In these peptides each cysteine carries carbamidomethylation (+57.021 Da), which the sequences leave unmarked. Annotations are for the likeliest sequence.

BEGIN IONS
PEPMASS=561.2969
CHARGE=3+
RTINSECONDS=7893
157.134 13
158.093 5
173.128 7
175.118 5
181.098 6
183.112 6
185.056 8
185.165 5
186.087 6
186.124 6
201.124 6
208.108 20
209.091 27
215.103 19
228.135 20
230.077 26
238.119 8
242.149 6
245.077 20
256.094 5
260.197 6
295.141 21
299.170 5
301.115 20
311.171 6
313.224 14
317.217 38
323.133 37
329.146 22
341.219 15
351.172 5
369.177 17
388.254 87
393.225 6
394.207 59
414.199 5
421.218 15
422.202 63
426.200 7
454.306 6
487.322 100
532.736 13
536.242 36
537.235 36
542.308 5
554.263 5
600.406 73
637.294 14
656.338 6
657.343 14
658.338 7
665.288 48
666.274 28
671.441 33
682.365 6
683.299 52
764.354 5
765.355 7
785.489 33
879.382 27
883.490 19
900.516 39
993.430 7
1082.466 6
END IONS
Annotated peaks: 260.20 = y2 | 317.22 = y3 | 388.25 = y4 | 487.32 = y5 | 600.41 = y6 | 671.44 = y7 | 785.49 = y8 | 900.52 = y9 | 554.26 = b6 | 683.30 = b7 | 1082.47 = b11 | 883.49 = y9-NH3 | 208.11 = b2-H2O | 209.09 = b2-NH3 | 323.13 = b4-NH3 | 421.22 = b5-H2O | 422.20 = b5-NH3 | 536.24 = b6-H2O | 537.24 = b6-NH3 | 665.29 = b7-H2O | 666.27 = b7-NH3 | 764.35 = b8-H2O | 879.38 = b9-H2O | 993.43 = b10-H2O | 158.09 = internal NA-CO | 186.09 = internal NA | 215.10 = internal VD | 228.14 = internal VAG | 230.08 = internal DN | 242.15 = internal AGI | 245.08 = internal DE | 299.17 = internal NAL | 301.12 = internal DNA | 311.17 = internal PGGV | 329.15 = internal VDN | 341.22 = internal LVAG | 414.20 = internal DNAL | 426.20 = internal PGGVD
Interpretation: QPGGVDEVDNALVAGIK
ID confidence: firm, 99%
Lower-ranked matches: none close
Precursor error: +0.4 ppm
Bonds covered: 10 of 16
Precursor neutral mass: 1680.869 Da
Stretches of unproven order: Q1-D6, I16-K17

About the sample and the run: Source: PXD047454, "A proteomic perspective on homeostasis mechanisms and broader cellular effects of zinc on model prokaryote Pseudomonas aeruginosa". This sample is of Pseudomonas aeruginosa PAO1 origin. Peptides were generated by digestion with trypsin. For these measurements the instrument was Q Exactive.